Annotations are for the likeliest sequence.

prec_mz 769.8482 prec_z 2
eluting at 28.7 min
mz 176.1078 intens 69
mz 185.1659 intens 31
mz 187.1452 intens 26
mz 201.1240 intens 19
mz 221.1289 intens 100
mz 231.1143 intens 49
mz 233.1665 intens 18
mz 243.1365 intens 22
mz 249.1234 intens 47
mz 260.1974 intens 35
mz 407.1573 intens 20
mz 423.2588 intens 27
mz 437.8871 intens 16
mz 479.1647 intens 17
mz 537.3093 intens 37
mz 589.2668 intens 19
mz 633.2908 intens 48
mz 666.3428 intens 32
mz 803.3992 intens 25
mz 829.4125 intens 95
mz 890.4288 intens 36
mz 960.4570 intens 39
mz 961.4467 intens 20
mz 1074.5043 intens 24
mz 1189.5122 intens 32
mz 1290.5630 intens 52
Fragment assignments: 221.1289 = a2 | 231.1143 = b2-H2O | 249.1234 = b2 | 260.1974 = y2 | 407.1573 = YEN internal | 423.2588 = y3 | 537.3093 = y4 | 666.3428 = y5 | 829.4125 = y6 | 960.4570 = y7 | 1074.5043 = y8 | 1189.5122 = y9 | 1290.5630 = y10
Leading candidate: FTTDNMYENYIK (very strong, 99%)
Mods: none | Molecular formula: C69H99N15O23S | Theoretical neutral mass: 1537.6759 Da | Mass error: +3.9 ppm | Share of listed intensity explained: 62% | Precursor neutral mass: 1537.682 Da | Order not shown by the fragments: F1-T2, I11-K12

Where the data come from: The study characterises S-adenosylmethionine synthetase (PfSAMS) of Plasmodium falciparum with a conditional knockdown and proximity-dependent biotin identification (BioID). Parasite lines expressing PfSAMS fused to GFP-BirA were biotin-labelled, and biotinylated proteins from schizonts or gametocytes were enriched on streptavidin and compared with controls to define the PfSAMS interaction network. Protease for the digest: trypsin. For these spectra the fragmentation method was HCD.